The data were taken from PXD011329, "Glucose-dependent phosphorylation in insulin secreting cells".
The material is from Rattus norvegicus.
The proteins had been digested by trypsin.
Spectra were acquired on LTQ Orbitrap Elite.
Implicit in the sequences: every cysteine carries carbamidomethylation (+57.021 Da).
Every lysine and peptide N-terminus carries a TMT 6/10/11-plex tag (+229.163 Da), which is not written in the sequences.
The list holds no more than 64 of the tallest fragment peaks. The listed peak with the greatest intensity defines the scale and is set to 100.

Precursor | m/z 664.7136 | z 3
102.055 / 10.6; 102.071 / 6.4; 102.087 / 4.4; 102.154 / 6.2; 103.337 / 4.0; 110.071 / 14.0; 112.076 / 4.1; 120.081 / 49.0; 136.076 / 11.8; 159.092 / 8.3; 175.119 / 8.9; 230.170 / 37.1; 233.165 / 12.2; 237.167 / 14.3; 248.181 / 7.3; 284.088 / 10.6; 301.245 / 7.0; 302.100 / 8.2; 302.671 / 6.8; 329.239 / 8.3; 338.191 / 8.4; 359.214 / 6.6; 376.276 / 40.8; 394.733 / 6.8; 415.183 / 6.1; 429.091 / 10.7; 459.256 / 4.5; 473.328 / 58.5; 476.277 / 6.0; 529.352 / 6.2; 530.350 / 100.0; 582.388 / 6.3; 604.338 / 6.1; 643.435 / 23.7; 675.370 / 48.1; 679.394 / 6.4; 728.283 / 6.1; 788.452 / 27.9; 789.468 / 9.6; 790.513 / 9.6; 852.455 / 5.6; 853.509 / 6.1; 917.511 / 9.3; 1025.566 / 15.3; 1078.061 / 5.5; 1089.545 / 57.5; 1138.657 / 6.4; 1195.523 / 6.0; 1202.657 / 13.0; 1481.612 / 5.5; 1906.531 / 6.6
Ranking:
1) VM[Oxidation]AGALEGDIFIGPK | 0.50
2) VM[Oxidation]AGALEGDLFIGPK | 0.50
Leucine and isoleucine cannot be told apart here.
Explained peaks (top candidate): immonium E at 102.055 | immonium F at 120.081 | cleaved tag at 230.170 | y2 2+ at 237.167 | internal EGD-H2O at 284.088 | a1 at 301.245 | internal EGD at 302.100 | b1 at 329.239 | y1 at 376.276 | internal LEGD at 415.183 | y2 at 473.328 | b2 at 476.277 | y3 at 530.350 | b4 at 604.338 | y4 at 643.435 | b5 at 675.370 | b6 at 788.452 | y5 at 790.513 | b9 at 1089.545